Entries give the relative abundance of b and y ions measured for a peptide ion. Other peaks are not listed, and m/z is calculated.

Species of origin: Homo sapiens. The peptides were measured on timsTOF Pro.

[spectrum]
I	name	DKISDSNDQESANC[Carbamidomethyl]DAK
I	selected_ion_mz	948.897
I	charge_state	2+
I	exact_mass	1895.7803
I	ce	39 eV
#	m/z	rel_int	annotation
1	218.150	43	y2
2	244.129	34	b2
3	333.177	66	y3
4	357.213	45	b3
5	444.245	86	b4
6	493.208	76	y4
7	559.272	100	b5
8	607.250	58	y5
9	646.304	11	b6
10	678.288	49	y6
11	760.347	43	b7
12	765.320	48	y7
13	875.374	53	b8
14	894.362	23	y8
15	1003.433	28	b9
16	1022.421	35	y9
17	1132.475	25	b10
18	1137.448	64	y10
19	1219.507	54	b11
20	1338.523	28	y12
21	1453.550	29	y13
22	1540.582	30	y14

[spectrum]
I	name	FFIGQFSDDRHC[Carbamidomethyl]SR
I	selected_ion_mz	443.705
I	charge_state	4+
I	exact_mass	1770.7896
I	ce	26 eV
#	m/z	rel_int	annotation
1	295.144	39	b2
2	358.174	85	y5(2+)
3	415.688	97	y6(2+)
4	422.182	24	y3
5	465.250	32	b4
6	516.717	100	y8(2+)
7	559.241	88	y4
8	590.252	37	y9(2+)
9	654.281	53	y10(2+)
10	682.792	61	y11(2+)
11	715.342	28	y5

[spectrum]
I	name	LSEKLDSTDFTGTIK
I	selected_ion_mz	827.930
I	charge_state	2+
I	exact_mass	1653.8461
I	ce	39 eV
#	m/z	rel_int	annotation
1	330.166	63	b3
2	361.245	64	y3
3	458.261	74	b4
4	519.314	81	y5
5	571.345	100	b5
6	666.382	73	y6
7	686.372	100	b6
8	773.404	72	b7
9	781.409	95	y7
10	874.452	64	b8
11	882.457	27	y8
12	969.489	70	y9
13	989.479	52	b9
14	1084.516	51	y10
15	1197.600	35	y11
16	1294.616	29	b12

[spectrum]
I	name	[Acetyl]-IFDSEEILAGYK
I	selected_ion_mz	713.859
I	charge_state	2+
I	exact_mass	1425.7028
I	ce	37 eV
#	m/z	rel_int	annotation
1	303.170	33	b2
2	310.176	29	y2
3	367.198	40	y3
4	418.197	40	b3
5	438.235	100	y4
6	505.229	10	b4
7	551.319	55	y5
8	634.272	31	b5
9	664.403	21	y6
10	763.314	49	b6
11	793.445	30	y7
12	876.399	24	b7
13	922.488	13	y8
14	1009.520	23	y9
15	1124.547	31	y10
16	1271.615	24	y11

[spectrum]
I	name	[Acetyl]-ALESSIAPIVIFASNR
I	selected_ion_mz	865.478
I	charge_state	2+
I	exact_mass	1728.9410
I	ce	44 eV
#	m/z	rel_int	annotation
1	227.139	26	b2
2	289.162	31	y2
3	356.182	100	b3
4	376.194	24	y3
5	443.214	63	b4
6	447.231	40	y4
7	530.246	32	b5
8	594.299	41	y5
9	643.330	33	b6
10	707.383	30	y6
11	714.367	32	b7
12	806.452	32	y7
13	919.536	24	y8
14	1016.589	48	y9
15	1087.626	41	y10
16	1200.710	19	y11
17	1287.742	23	y12
18	1374.774	22	y13

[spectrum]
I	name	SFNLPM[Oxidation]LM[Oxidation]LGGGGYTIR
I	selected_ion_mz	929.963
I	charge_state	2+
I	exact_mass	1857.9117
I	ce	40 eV
#	m/z	rel_int	annotation
1	235.108	14	b2
2	288.203	7	y2
3	349.151	100	b3
4	389.251	8	y3
5	462.235	32	b4
6	552.314	12	y4
7	559.287	6	b5
8	609.336	7	y5
9	666.357	9	y6
10	706.323	9	b6
11	723.378	13	y7
12	780.400	16	y8
13	819.407	14	b7
14	893.484	15	y9
15	966.442	7	b8
16	1040.519	13	y10
17	1079.526	6	b9
18	1136.548	1	b10
19	1153.603	9	y11
20	1193.569	7	b11
21	1250.591	8	b12
22	1300.639	7	y12
23	1307.612	3	b13
24	1397.692	9	y13
25	1510.776	2	y14

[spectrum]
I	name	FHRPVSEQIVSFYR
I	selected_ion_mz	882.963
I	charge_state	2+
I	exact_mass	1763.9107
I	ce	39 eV
#	m/z	rel_int	annotation
1	441.236	67	b3
2	671.351	81	y5
3	853.432	100	b7
4	912.494	76	y7
5	1128.568	70	y9
6	1324.690	89	y11

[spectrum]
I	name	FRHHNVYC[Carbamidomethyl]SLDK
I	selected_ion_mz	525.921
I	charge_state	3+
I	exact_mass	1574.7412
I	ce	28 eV
#	m/z	rel_int	annotation
1	262.140	26	y2
2	289.651	33	b4(2+)
3	304.177	55	b2
4	346.672	70	b5(2+)
5	375.224	34	y3
6	396.207	59	b6(2+)
7	441.236	88	b3
8	462.256	13	y4
9	477.738	43	b7(2+)
10	557.754	58	b8(2+)
11	568.264	20	y9(2+)
12	578.295	37	b4
13	601.270	46	b9(2+)
14	622.286	100	y5
15	636.793	4	y10(2+)
16	692.338	41	b5
17	714.844	28	y11(2+)
18	715.325	27	b11(2+)
19	785.350	65	y6
20	791.406	10	b6
21	884.418	66	y7
22	954.469	19	b7
23	998.461	20	y8
24	1201.532	9	b9

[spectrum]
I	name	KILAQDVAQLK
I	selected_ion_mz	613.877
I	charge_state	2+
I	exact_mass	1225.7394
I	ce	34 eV
#	m/z	rel_int	annotation
1	242.186	29	b2
2	260.197	51	y2
3	355.270	44	b3
4	388.255	38	y3
5	426.307	41	b4
6	459.293	57	y4
7	554.366	28	b5
8	558.361	100	y5
9	669.393	60	b6
10	673.388	47	y6
11	768.461	19	b7
12	801.446	53	y7
13	839.499	30	b8
14	872.484	93	y8
15	967.557	26	b9
16	985.568	55	y9
17	1080.641	7	b10
18	1098.652	17	y10

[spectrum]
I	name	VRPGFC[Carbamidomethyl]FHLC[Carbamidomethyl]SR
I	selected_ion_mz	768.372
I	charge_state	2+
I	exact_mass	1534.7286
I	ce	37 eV
#	m/z	rel_int	annotation
1	256.177	100	b2
2	410.251	50	b4
3	422.182	41	y3
4	535.266	65	y4
5	557.319	40	b5
6	672.325	31	y5
7	717.350	35	b6
8	819.393	64	y6
9	864.419	26	b7
10	979.424	66	y7
11	1001.477	35	b8
12	1114.562	41	b9
13	1126.492	39	y8
14	1183.514	18	y9
15	1280.566	47	y10